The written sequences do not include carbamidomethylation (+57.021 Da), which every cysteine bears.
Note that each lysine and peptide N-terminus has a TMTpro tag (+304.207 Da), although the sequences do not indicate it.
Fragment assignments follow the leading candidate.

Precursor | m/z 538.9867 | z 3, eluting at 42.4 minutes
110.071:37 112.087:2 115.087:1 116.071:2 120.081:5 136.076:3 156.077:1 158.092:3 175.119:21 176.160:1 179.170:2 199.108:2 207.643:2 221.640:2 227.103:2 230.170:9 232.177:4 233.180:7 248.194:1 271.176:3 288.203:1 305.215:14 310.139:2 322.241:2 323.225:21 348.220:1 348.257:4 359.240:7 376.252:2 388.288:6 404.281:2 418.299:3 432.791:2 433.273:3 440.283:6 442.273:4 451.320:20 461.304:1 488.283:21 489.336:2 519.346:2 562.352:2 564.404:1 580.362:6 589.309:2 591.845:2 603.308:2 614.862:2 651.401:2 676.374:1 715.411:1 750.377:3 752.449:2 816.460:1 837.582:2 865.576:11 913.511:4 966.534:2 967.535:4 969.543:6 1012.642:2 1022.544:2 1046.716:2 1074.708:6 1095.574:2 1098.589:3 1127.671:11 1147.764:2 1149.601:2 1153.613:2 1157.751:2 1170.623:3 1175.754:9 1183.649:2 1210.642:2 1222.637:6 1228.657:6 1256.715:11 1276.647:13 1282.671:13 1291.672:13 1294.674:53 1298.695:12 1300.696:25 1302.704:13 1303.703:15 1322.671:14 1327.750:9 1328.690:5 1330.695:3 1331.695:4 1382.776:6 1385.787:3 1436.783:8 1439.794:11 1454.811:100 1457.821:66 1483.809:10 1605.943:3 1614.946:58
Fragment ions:
112.087: imm R-NH3
120.081: imm F
158.092: y1-NH3+
175.119: y1+
271.176: y2-NH3+
288.203: y2+
305.215: tag ion
359.240: y3+
433.273: b1+
488.283: y4+
591.845: y7++
603.308: y5+
750.377: y6+
837.582: a2+
865.576: b2+
1012.642: b3+
1127.671: b4+
1256.715: b5+
1327.750: b6+
1614.946: parent+
Likeliest peptide: QKFDEALR
Estimated probability: 90%
Modifications: only the fixed ones
Formula: C60[13C]14H121N15[15N]4O20
Mass error: -0.2 ppm
Intensity explained: 23%
Bond coverage: 7 of 7
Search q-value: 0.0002
From protein: Phosphatidylinositol 4,5-bisphosphate 3-kinase catalytic subunit beta isoform (Pik3cb, Q9Z1L0)
Protein positions: 1043-1050
Protein's organism: Rattus norvegicus
Precursor neutral mass: 1613.938 Da

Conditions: Species of origin: Rattus norvegicus. Conditions of this sample: material: hippocampus; time: aged (70 weeks old at start); tmt mix: ethanol gavage and water gavage rats; fraction: 6. The digesting enzyme was trypsin. Source instrument: Q Exactive HF.